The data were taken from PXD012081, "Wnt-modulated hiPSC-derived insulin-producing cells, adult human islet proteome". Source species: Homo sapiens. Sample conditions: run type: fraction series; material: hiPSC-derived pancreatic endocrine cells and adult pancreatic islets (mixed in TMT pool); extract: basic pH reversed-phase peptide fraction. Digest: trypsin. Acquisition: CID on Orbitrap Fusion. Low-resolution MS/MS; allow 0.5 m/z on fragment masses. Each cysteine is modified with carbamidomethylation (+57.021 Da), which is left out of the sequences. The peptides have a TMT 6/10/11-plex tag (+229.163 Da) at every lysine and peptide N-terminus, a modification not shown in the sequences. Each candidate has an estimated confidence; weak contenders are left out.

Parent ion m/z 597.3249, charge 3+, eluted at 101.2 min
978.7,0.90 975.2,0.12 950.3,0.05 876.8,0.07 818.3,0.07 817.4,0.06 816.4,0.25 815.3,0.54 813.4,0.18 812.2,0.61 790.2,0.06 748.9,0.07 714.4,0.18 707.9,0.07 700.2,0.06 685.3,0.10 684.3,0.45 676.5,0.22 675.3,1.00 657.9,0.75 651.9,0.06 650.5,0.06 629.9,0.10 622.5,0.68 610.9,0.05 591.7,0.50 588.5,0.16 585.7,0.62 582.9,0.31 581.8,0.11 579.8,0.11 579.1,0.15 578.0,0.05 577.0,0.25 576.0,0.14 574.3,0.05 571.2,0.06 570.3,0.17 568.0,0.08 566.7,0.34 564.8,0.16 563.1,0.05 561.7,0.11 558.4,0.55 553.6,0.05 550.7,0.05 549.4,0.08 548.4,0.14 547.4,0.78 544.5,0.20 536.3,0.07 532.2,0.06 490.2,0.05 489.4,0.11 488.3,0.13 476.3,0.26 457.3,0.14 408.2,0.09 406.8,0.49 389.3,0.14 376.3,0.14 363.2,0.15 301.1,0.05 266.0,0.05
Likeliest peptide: NLLNMYHQALSTR [0.99]
Explained intensity: 66%
Bonds covered: 9 of 12
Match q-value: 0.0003
Protein: Exocyst complex component 3 (EXOC3, O60645)
Protein positions: 310-322
Protein's organism: Homo sapiens
Neutral mass: 1788.953 Da
Order taken from the database: N1-L2, S11-R13
Assignments: 363.2: y3, 476.3: y4, 547.4: y5, 675.3: y6, 812.2: y7, 406.8: y7(2+), 488.3: y8(2+), 610.9: y10(2+), 457.3: b2, 570.3: b3, 684.3: b4, 815.3: b5, 978.7: b6, 558.4: b7(2+), 622.5: b8(2+), 657.9: b9(2+), 714.4: b10(2+), 748.9: b11-H2O(2+), 591.7: precursor-H2O(3+), 548.4: y5+i, 571.2: b3+i, 676.5: y6+i, 685.3: b4+i, 816.4: b5+i